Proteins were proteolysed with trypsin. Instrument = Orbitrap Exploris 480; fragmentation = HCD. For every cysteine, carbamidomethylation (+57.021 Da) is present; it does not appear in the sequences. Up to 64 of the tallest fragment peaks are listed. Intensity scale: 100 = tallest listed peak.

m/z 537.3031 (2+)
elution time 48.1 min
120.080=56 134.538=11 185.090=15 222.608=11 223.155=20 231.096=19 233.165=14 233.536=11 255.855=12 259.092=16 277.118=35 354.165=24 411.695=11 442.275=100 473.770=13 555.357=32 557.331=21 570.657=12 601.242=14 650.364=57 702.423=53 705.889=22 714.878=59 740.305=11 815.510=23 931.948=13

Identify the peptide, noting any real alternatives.
EEIFIPGIR
Match probability: 0.99

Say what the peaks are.
120.080,imm. F
231.096,a2
259.092,b2
354.165,b3-18
442.275,y4
555.357,y5
702.423,y6
815.510,y7

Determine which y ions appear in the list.
y4, y5, y6 and y7.

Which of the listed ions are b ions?
b2.

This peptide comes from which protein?
Cysteine/serine-rich nuclear protein N-terminal domain-containing protein (C41D11.3, A0A078BS72), residues 555 to 563.